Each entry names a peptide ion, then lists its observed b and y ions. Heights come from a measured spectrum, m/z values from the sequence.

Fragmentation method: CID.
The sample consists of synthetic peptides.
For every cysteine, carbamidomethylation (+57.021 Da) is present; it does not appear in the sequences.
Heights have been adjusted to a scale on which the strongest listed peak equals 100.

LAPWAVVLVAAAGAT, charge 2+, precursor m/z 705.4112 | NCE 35
390.198 <5> "y5"
461.235 <100> "y6"
539.298 <5> "b5"
560.304 <8> "y7"
638.366 <23> "b6"
673.388 <21> "y8"
737.434 <21> "b7"
772.456 <21> "y9"
850.519 <8> "b8"
949.587 <38> "b9"
1020.624 <13> "b10"
1091.661 <5> "b11"

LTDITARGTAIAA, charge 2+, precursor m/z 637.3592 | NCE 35
215.139 <3> "b2"
274.176 <6> "y3"
330.166 <5> "b3"
345.213 <5> "y4"
386.222 <1> "b7²⁺"
414.732 <4> "b8²⁺"
416.238 <1> "y9²⁺"
443.250 <5> "b4"
446.261 <1> "y5"
465.256 <2> "b9²⁺"
472.780 <4> "y10²⁺"
500.775 <34> "b10²⁺"
503.282 <5> "y6"
530.293 <2> "y11²⁺"
557.317 <61> "b11²⁺"
580.817 <4> "y12²⁺"
592.835 <100> "b12²⁺"
615.335 <6> "b6"
659.383 <6> "y7"
730.421 <7> "y8"
771.436 <15> "b7"
828.457 <2> "b8"
831.468 <16> "y9"
929.505 <17> "b9"
944.552 <3> "y10"
1000.542 <45> "b10"
1059.579 <6> "y11"
1113.626 <35> "b11"

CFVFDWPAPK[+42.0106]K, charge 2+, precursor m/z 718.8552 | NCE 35
308.106 <19> "b2"
317.218 <6> "y2"
384.724 <2> "y6²⁺"
407.175 <48> "b3"
414.271 <72> "y3"
442.237 <2> "y7²⁺"
485.308 <9> "y4"
515.771 <3> "y8²⁺"
554.243 <13> "b4"
565.306 <6> "y9²⁺"
582.361 <100> "y5"
638.840 <3> "y10²⁺"
645.802 <9> "b10²⁺"
669.270 <41> "b5"
768.440 <54> "y6"
855.349 <56> "b6"
883.467 <44> "y7"
952.402 <7> "b7"
1023.439 <56> "b8"
1030.536 <91> "y8"
1120.492 <3> "b9"
1129.604 <39> "y9"
1290.598 <35> "b10"

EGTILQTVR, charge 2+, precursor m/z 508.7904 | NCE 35
175.119 <15> "y1"
187.071 <3> "b2"
252.150 <1> "y4²⁺"
274.187 <18> "y2"
288.119 <6> "b3"
308.692 <1> "y5²⁺"
365.235 <14> "y6²⁺"
375.235 <74> "y3"
401.203 <6> "b4"
415.758 <6> "y7²⁺"
444.269 <1> "y8²⁺"
503.294 <57> "y4"
514.287 <2> "b5"
616.378 <100> "y5"
642.346 <4> "b6"
729.462 <13> "y6"
743.393 <2> "b7"
830.509 <3> "y7"
842.462 <2> "b8"